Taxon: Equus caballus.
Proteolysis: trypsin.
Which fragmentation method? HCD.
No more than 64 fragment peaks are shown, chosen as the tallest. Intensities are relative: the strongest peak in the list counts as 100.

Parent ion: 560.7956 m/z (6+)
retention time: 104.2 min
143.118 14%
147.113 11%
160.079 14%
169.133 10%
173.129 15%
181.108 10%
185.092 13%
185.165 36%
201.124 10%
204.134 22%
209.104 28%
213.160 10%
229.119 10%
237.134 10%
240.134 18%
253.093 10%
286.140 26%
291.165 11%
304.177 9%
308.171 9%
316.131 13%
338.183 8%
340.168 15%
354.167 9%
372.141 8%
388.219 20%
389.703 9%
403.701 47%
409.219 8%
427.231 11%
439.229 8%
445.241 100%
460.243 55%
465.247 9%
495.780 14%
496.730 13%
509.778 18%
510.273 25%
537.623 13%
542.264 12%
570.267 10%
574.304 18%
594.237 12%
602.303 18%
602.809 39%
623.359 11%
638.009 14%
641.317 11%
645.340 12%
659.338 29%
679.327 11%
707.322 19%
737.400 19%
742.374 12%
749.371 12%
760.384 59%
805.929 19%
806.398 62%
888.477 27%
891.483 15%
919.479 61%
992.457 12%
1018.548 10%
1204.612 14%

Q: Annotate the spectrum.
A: 147.113 [y1], 204.134 [y2], 291.165 [y3], 388.219 [y4], 445.241 [y5], 659.338 [y7], 760.384 [y8], 888.477 [y9], 645.340 [y13(2+)], 737.400 [y15(2+)], 805.929 [y16(2+)], 537.623 [y16(3+)], 638.009 [y19(3+)], 213.160 [b2], 465.247 [b4], 602.303 [b5], 749.371 [b6], 806.398 [b7], 403.701 [b7(2+)], 919.479 [b8], 460.243 [b8(2+)], 1018.548 [b9], 509.778 [b9(2+)], 574.304 [b10(2+)], 1204.612 [b11], 602.809 [b11(2+)], 427.231 [y5-H2O], 742.374 [y8-H2O], 185.165 [a2], 891.483 [a8], 173.129 [internal-TV-CO], 181.108 [internal-HA-CO], 185.092 [internal-PS], 201.124 [internal-TV], 209.104 [internal-HA], 229.119 [internal-VE], 237.134 [internal-VH], 253.093 [internal-HD], 286.140 [internal-VEG], 308.171 [internal-VHA], 338.183 [internal-TVH], 409.219 [internal-TVHA], 439.229 [internal-TTVH]

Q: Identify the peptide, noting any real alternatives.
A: VIHDHFGIVEGLMTTVHAITATQKTVDGPSGK
How sure: 0.99

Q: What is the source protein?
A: Glyceraldehyde-3-phosphate dehydrogenase (GAPDH, F6YV40), residues 192 to 223; it is shared, with other genes numbering 2.

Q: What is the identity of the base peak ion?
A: What appears at m/z 445.241 is y5, namely the last 5 residues (GPSGK), charge 1+.